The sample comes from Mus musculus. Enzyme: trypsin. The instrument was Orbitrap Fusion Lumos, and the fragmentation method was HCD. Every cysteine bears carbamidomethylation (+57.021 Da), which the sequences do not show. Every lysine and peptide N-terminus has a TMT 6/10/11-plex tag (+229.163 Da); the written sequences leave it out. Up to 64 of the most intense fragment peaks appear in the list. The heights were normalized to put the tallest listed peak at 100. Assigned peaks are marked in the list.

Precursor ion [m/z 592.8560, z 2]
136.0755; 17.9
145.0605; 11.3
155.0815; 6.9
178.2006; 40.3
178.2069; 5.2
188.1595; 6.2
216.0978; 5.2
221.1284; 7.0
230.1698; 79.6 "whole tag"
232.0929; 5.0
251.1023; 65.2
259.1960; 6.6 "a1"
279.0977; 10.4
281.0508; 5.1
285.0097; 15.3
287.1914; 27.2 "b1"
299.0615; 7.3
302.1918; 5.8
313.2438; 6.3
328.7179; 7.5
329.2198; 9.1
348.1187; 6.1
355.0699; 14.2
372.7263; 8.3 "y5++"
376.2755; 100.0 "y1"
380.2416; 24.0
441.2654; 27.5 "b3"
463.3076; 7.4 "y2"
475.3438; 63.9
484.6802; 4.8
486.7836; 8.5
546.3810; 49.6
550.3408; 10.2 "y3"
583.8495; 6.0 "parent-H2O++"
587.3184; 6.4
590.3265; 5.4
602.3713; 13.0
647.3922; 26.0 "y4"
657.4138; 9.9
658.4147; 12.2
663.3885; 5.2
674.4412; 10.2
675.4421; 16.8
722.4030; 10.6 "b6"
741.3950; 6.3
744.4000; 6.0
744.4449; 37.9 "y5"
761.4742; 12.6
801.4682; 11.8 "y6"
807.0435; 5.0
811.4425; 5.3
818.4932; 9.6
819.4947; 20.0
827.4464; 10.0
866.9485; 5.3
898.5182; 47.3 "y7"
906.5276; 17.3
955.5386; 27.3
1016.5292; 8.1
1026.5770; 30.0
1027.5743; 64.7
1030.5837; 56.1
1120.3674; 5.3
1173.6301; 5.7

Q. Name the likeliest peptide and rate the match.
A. GPGPPSSK, high

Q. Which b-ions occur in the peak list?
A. b1, b3 and b6.

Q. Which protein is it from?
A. Rho guanine nucleotide exchange factor 16 (Arhgef16, Q3U5C8), residues 164 to 171.

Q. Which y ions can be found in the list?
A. y1, y2, y3, y4, y5, y6 and y7.

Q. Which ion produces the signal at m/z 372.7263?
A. You are looking at y5++ at m/z 372.7263, which corresponds to the last 5 residues (PPSSK), charge 2+.